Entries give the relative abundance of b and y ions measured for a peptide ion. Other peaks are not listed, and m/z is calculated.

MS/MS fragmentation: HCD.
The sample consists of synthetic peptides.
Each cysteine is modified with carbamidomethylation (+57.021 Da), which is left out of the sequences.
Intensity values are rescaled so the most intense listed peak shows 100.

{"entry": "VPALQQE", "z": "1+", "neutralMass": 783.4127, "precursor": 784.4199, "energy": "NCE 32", "productMz": [268.166,509.308,685.352,381.250,276.119,197.128,637.367,404.178,148.060,517.262], "int": [100.00,100.00,91.99,68.99,54.00,49.00,39.99,33.01,23.00,11.00], "annotation": ["b3","b5","y6","b4","y2","b2","b6","y3","y1","y4"]}

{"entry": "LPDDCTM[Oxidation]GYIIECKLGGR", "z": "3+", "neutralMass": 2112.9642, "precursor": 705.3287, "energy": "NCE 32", "productMz": [819.414,932.498,690.372,402.246,1045.582,289.162,466.753,952.421,1069.396,345.689,530.341,906.333,757.379,175.119,894.908,211.144,706.855,1000.947,1265.667,837.394,1182.481,523.295,633.337,441.198,232.140,326.171,1208.646,410.211,702.276,849.312], "int": [100.00,81.01,50.63,37.96,30.37,29.13,29.13,26.59,26.59,22.79,21.52,18.98,16.46,15.19,13.93,12.66,12.66,12.66,12.66,11.40,11.40,10.13,10.13,7.59,6.33,6.33,6.33,5.06,3.80,3.80], "annotation": ["y7","y8","y6","y4","y9","y3","y8++","y16++","b9","y6++","y5","b8","y13++","y1","y15++","b2","y12++","y17++","y11","y14++","b10","y9++","y11++","b4","y2","b3","y10","y7++","b6","b7"]}

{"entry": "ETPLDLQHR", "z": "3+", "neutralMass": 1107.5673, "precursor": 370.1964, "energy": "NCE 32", "productMz": [668.347,553.320,440.236,781.432,312.178,175.119,669.345,391.219,334.677,277.164,439.746,441.234,156.593,231.098,220.622], "int": [100.00,60.99,47.00,46.00,42.99,40.99,36.01,28.00,25.00,16.00,16.00,9.00,5.00,5.00,2.00], "annotation": ["y5","y4","y3","y6","y2","y1","b6","y6++","y5++","y4++","y7++","b4","y2++","b2","y3++"]}

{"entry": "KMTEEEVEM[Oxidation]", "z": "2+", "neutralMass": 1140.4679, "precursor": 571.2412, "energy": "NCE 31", "productMz": [166.053,847.387,976.429,295.096,748.318,619.276,394.164,490.233,361.190,260.143], "int": [100.00,37.99,29.00,27.00,23.00,9.00,5.00,5.00,4.00,3.00], "annotation": ["y1","b7","b8","y2","b6","b5","y3","b4","b3","b2"]}

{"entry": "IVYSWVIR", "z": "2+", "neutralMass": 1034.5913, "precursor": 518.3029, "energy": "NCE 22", "productMz": [823.446,213.160,660.383,412.227,573.351,922.515,376.223,387.271,175.119,288.203,463.255,461.761], "int": [100.00,48.00,16.00,10.00,8.00,8.00,4.00,4.00,2.00,2.00,2.00,1.00], "annotation": ["y6","b2","y5","y6++","y4","y7","b3","y3","y1","y2","b4","y7++"]}

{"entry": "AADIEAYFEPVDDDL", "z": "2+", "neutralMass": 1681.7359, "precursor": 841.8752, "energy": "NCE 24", "productMz": [673.304,802.346,571.272,1010.447,734.336,881.404,1112.478,949.415,247.129,500.235,132.102,477.183,258.108,371.193,1206.568,1183.515,1107.499], "int": [100.00,24.00,23.00,23.00,18.01,15.00,15.00,14.00,13.00,12.00,8.00,8.00,7.00,5.00,5.00,4.00,3.00], "annotation": ["y6","y7","b6","b9","b7","b8","y9","y8","y2","b5","y1","y4","b3","b4","b11","y10","b10"]}

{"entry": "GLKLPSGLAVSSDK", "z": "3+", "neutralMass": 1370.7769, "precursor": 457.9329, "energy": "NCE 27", "productMz": [436.204,606.309,535.272,653.398,766.482,601.343,171.113,349.172,596.377,837.519,412.292,383.745,262.140,268.140,147.113,419.263,480.753,776.415,327.203,960.500,303.658,537.295,719.393,299.208,360.200,863.447], "int": [100.00,98.00,75.98,71.00,25.00,20.00,18.01,16.00,15.00,15.00,14.00,10.00,9.00,8.00,7.00,7.00,6.00,6.00,5.00,5.00,4.00,4.00,4.00,2.00,2.00,2.00], "annotation": ["y4","y6","y5","b7","b8","y12++","b2","y3","b6","b9","b4","b8++","y2","y5++","y1","b9++","y10++","y8","b7++","y10","y6++","y11++","y7","b3","y7++","y9"]}

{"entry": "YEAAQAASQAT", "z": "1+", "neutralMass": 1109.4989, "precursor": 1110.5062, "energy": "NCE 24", "productMz": [991.448,705.320,920.411,634.283,792.352,563.246,676.326,435.187,548.267,364.150,747.363,818.400,293.113,406.193,477.230,319.161], "int": [100.00,73.00,71.00,56.01,38.99,27.00,21.00,18.01,18.01,12.00,10.00,9.00,4.00,4.00,3.00,1.00], "annotation": ["b10","b7","b9","b6","b8","b5","y7","b4","y6","b3","y8","y9","b2","y4","y5","y3"]}